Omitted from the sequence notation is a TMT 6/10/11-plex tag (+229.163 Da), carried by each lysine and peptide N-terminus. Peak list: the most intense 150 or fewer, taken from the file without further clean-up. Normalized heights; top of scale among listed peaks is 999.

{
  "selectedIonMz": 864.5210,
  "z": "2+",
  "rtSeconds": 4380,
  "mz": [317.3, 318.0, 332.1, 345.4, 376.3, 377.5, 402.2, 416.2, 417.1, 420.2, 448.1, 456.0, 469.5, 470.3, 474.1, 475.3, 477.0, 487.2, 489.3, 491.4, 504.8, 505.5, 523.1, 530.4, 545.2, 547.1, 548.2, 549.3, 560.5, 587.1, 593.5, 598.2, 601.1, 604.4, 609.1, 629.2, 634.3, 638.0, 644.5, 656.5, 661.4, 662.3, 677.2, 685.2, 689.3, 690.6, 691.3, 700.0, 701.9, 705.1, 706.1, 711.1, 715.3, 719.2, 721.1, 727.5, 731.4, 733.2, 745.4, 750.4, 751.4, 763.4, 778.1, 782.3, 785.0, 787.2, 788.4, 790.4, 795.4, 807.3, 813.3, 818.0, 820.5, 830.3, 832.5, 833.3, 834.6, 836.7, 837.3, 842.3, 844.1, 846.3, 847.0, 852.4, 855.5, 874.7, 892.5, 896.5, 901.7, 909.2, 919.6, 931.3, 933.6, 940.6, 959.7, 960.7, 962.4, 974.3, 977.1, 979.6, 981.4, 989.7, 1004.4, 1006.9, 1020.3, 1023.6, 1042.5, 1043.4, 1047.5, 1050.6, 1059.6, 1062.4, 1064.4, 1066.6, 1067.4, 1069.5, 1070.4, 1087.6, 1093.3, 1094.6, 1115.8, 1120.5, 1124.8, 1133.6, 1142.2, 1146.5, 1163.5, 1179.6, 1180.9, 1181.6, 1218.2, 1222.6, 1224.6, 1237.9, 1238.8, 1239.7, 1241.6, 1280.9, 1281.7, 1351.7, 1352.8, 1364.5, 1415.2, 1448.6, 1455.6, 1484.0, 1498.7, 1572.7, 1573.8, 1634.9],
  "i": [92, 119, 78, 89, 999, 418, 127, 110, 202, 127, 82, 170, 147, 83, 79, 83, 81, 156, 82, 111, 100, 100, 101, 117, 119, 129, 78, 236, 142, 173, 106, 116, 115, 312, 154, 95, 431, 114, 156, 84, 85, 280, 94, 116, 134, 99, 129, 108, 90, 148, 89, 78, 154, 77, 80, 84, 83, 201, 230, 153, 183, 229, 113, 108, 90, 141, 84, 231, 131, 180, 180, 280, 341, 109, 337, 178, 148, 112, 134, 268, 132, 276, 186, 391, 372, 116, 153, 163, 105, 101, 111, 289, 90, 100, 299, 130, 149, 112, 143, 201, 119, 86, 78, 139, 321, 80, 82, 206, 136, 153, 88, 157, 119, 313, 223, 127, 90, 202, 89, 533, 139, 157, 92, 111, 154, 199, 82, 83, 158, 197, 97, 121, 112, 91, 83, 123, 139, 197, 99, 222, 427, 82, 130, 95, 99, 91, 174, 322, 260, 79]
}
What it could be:
- FATITLTFIDK 99%
Molecular formula: C77[13C]8H136N14[15N]2O21
Organism: Homo sapiens
Precursor neutral mass: 1727.027 Da
Cleavage: one end was not made by the enzyme
Order taken from the database: none
Labelled peaks:
376.3,y1
420.2,a2
491.4,y2
549.3,b3
604.4,y3
662.3,b4
745.4,b5-H2O
751.4,y4
763.4,b5
852.4,y5
855.5,prec-H2O²⁺
959.7,b7-H2O
960.7,b7-H2O M+1
1066.6,y7
1067.4,y7 M+1
1179.6,y8
1280.9,y9
1281.7,y9 M+1
1351.7,y10
1352.8,b10

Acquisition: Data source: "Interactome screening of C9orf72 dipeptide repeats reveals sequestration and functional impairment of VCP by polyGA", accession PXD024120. Sample organism: Homo sapiens. Sample details: strain: HEK293T; material: cells; extract: streptavidin pull-down of biotinylated proteins; mixed conditions: BioID2 alone, BioID2-polyGP, -polyGA, -polyPA, -polyGR, -polyPR, pools. Enzyme: trypsin. Mass spectrometer Orbitrap Fusion Lumos, fragmentation CID. MS2 resolution: low (0.5 m/z tolerance).